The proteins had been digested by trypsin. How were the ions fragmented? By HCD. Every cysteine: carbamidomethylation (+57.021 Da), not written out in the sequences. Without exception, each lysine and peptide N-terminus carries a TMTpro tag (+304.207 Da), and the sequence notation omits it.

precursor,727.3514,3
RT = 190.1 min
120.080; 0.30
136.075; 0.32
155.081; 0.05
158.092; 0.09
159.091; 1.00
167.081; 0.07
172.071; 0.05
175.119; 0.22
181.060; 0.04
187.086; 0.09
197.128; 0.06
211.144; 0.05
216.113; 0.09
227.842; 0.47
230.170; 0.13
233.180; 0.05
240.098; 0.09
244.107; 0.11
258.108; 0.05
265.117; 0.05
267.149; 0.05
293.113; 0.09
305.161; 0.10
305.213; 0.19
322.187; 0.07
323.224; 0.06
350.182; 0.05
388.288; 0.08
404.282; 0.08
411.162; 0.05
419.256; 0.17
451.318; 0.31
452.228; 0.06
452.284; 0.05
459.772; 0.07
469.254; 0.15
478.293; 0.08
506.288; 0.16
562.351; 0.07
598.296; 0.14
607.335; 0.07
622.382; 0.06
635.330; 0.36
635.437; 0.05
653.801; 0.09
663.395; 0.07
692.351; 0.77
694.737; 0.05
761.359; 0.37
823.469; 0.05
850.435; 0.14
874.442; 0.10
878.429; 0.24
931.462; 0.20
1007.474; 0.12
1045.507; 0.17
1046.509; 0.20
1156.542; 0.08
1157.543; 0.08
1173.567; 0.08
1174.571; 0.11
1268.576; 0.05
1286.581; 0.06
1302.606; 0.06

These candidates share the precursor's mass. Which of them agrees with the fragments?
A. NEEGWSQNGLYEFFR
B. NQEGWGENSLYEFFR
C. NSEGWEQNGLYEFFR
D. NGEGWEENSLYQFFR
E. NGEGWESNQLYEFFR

C

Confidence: very high
Ion assignments: imm(F) = 120.080, imm(Y) = 136.075, y(1)-NH3 = 158.092, imm(W) = 159.091, internal-NG = 172.071, y(1) = 175.119, internal-GW-CO = 216.113, internal-EQ-H2O = 240.098, internal-GW = 244.107, internal-EQ = 258.108, internal-YE-CO = 265.117, internal-YE = 293.113, y(2)-NH3 = 305.161, tag ion = 305.213, y(2) = 322.187, b(1) = 419.256, y(3)-NH3 = 452.228, y(3) = 469.254, a(2) = 478.293, b(2) = 506.288, y(4) = 598.296, a(3) = 607.335, b(3) = 635.330, b(4) = 692.351, y(5) = 761.359, a(5) = 850.435, y(6) = 874.442, b(5) = 878.429, y(7) = 931.462, b(6) = 1007.474, y(8) = 1045.507, y(8) M+1 = 1046.509, y(9)-NH3 = 1156.542, y(9)-NH3 M+1 = 1157.543, y(9) = 1173.567, y(9) M+1 = 1174.571, y(10) = 1302.606